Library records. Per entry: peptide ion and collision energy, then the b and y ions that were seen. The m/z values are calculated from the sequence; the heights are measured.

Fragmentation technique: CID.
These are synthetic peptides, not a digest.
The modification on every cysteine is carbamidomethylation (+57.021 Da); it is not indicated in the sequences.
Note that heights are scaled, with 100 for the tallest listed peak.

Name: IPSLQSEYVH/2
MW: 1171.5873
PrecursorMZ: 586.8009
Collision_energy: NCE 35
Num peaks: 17
211.144 2 b2
298.176 5 b3
381.674 4 y6^2
411.260 4 b4
418.208 8 y3
438.217 1 y7^2
530.259 100 y9^2
539.319 5 b5
547.251 5 y4
626.351 1 b6
634.283 11 y5
755.393 7 b7
762.342 11 y6
875.426 6 y7
918.457 3 b8
962.458 19 y8
1059.510 6 y9

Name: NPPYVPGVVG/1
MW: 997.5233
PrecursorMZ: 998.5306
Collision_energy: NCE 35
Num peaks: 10
428.250 48 y5
472.219 7 b4
527.319 12 y6
571.287 91 b5
668.340 4 b6
725.362 6 b7
787.435 30 y8
824.430 100 b8
884.488 85 y9
923.499 90 b9

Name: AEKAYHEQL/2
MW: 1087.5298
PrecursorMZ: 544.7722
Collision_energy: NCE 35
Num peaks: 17
201.087 12 b2
260.160 9 y2
329.182 6 b3
389.203 9 y3
400.219 24 b4
415.196 9 b7^2
444.732 84 y7^2
479.225 100 b8^2
509.254 12 y8^2
526.262 48 y4
563.282 22 b5
689.325 33 y5
700.341 44 b6
760.362 51 y6
829.384 33 b7
888.457 27 y7
957.442 3 b8

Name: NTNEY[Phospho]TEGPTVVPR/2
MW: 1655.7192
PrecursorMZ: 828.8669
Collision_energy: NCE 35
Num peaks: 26
272.172 39 y2
330.141 8 b3
371.240 100 y3
459.183 8 b4
470.309 9 y4
478.264 1 y9^2
571.356 5 y5
664.300 4 y11^2
668.409 32 y6
702.213 12 b5
721.322 35 y12^2
725.430 44 y7
771.845 11 y13^2
803.261 8 b6
854.473 13 y8
932.303 22 b7
955.521 23 y9
989.325 12 b8
1086.378 3 b9
1187.425 5 b10
1198.550 17 y10
1286.494 66 b11
1327.593 8 y11
1385.562 54 b12
1441.636 4 y12
1482.615 4 b13

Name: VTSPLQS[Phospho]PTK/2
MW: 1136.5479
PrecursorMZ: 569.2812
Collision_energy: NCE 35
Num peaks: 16
201.123 8 b2
288.155 2 b3
345.213 2 y3
377.181 3 y6^2
425.707 9 y7^2
469.223 39 y8^2
498.292 4 b5
512.212 7 y4
519.747 100 y9^2
626.351 2 b6
640.270 4 y5
753.354 3 y6
850.407 31 y7
937.439 31 y8
991.450 1 b9
1038.487 3 y9

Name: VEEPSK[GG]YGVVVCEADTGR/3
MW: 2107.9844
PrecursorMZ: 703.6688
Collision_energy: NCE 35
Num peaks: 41
229.118 12 b2
232.140 3 y2
260.130 2 y5^2
333.188 15 y3
358.161 17 b3
404.666 21 y7^2
448.215 35 y4
454.201 31 y8^2
455.214 4 b4
474.227 1 b7^2
503.735 20 y9^2
519.252 34 y5
542.246 3 b5
552.272 23 b9^2
553.269 10 y10^2
581.780 8 y11^2
601.806 72 b10^2
648.295 39 y6
651.340 71 b11^2
663.311 12 y12^2
731.356 17 b12^2
784.384 15 b6
795.877 30 b13^2
808.325 84 y7
827.896 3 y14^2
831.396 35 b14^2
876.423 100 y15^2
888.909 30 b15^2
907.394 49 y8
939.433 20 b16^2
940.944 56 y16^2
947.447 38 b7
967.944 6 b17^2
1004.468 3 b8
1005.465 4 y17^2
1006.462 16 y9
1103.537 23 b9
1105.531 3 y10
1162.552 1 y11
1202.605 22 b10
1301.674 8 b11

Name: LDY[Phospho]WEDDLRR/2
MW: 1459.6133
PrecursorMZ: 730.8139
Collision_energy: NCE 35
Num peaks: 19
229.118 2 b2
331.220 3 y2
337.683 3 y5^2
402.204 8 y6^2
444.304 18 y3
472.148 15 b3
495.244 11 y7^2
559.331 24 y4
616.758 100 y8^2
658.227 15 b4
674.358 26 y5
787.270 8 b5
803.401 5 y6
902.297 14 b6
989.480 4 y7
1017.324 9 b7
1130.408 2 b8
1232.510 2 y8
1286.509 9 b9

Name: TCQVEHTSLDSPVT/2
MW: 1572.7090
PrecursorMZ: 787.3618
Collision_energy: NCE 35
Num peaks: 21
316.187 19 y3
403.219 15 y4
518.246 4 y5
618.255 2 b5
629.772 6 b11^2
631.330 4 y6
656.823 2 y12^2
678.298 23 b12^2
727.833 100 b13^2
736.838 1 y13^2
755.314 3 b6
819.409 1 y8
856.362 4 b7
943.394 7 b8
956.468 2 y9
1056.478 20 b9
1085.511 3 y10
1171.505 40 b10
1184.579 1 y11
1258.537 48 b11
1312.638 4 y12